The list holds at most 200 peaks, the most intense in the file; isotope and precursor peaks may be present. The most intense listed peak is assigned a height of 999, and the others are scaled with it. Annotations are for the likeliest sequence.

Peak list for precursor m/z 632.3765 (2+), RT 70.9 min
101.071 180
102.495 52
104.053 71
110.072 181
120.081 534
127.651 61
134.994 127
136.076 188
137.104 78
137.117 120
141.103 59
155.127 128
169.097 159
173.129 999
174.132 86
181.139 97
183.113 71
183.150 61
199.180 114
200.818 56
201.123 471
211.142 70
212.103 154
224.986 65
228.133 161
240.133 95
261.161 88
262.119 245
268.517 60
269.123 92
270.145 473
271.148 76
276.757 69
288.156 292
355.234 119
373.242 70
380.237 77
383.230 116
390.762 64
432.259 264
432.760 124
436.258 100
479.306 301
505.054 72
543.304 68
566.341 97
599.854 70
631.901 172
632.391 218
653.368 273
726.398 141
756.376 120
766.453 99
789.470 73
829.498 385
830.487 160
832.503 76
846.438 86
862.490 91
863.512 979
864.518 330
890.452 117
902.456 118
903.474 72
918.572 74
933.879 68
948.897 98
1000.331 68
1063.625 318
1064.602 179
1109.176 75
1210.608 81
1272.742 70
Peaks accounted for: y1+ +K[Label:13C(6)15N(2)] = 155.13 | y4+ +PNI = 479.31 | y5+ +S = 566.34 | y6+ +S = 653.37 | y7+ +L = 766.45 | y8+ +P = 863.51 | y8++ = 432.26 | y10+ +SL = 1063.63 | b2+ +TV = 201.12 | b3+ +S = 288.16 | y1-H2O+ = 137.12 | b2-H2O+ = 183.11 | b3-H2O+ = 270.15 | b4-H2O+ = 383.23 | a2+ = 173.13 | internal-LP-CO = 183.15 | internal-LP = 211.14 | internal-PN = 212.10 | internal-NI = 228.13 | a2+ isotope = 174.13 | b3-H2O+ isotope = 271.15 | y8++ isotope = 432.76 | y8+ isotope = 864.52
First choice: TVSLPLSSPNIK[Label:13C(6)15N(2)]
Confidence: confident, 99%
Molecular formula: C50[13C]6H98N12[15N]2O18; Monoisotopic mass: 1262.7326 Da; Precursor error: +4.7 ppm; Explained intensity: 51%; Taxon: Homo sapiens; Neutral mass: 1262.738 Da; Order not shown by the fragments: T1-V2, P9-I11

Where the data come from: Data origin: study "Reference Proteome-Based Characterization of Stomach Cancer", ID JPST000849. The sample is from Homo sapiens. Conditions of this sample: strain: SNU-1; material: cells; health: stomach cancer; fraction: fraction 7. The proteins had been digested by trypsin. Fragmentation by HCD; spectra measured on Q Exactive.